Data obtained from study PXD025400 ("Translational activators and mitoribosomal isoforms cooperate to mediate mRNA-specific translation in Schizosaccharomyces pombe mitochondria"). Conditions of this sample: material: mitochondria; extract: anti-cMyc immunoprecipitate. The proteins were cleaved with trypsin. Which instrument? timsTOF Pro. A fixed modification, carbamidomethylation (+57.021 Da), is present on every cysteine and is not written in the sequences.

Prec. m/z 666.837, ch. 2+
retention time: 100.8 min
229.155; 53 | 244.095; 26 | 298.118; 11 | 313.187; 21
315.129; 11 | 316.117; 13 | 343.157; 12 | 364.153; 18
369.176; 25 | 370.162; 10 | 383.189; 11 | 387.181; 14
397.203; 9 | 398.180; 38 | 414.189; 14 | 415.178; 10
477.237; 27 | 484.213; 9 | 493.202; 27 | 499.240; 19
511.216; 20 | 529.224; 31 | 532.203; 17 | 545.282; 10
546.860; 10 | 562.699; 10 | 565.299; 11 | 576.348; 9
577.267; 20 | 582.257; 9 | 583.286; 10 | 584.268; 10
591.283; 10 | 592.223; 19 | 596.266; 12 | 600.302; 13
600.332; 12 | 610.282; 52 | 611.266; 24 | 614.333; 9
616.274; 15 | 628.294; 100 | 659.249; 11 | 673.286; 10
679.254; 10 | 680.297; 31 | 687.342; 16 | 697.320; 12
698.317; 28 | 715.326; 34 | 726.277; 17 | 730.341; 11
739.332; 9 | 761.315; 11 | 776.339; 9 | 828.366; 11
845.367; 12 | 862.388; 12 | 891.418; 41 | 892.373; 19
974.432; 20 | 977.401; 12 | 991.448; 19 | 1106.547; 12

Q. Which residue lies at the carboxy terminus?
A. Residue: leucine or isoleucine (L/I).

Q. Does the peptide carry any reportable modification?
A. Nope.

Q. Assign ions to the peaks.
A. y2 (229.16); int. VNV (313.19); b3 (316.12); int. SFE (364.15); b4 (415.18); int. SFEL (477.24); b5-H2O (511.22); b5 (529.22); a6 (600.30); y5-H2O (600.33); b6-H2O (610.28); b6-NH3 (611.27); b6 (628.29); b7-H2O (697.32); b7 (715.33); b8-NH3 (845.37); b8 (862.39); b9 (991.45)

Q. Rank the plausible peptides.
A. EADVNVSFELPL (confidence 0.99)

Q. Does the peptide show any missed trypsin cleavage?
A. No site was missed.

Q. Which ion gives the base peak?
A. m/z 628.294 is identified as b6, representing the first 6 residues (EADVNV), charge 1+.

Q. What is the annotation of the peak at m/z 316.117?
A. At m/z 316.117 the ion is b3, which denotes the first 3 residues (EAD), charge 1+.

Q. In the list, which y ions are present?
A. y2.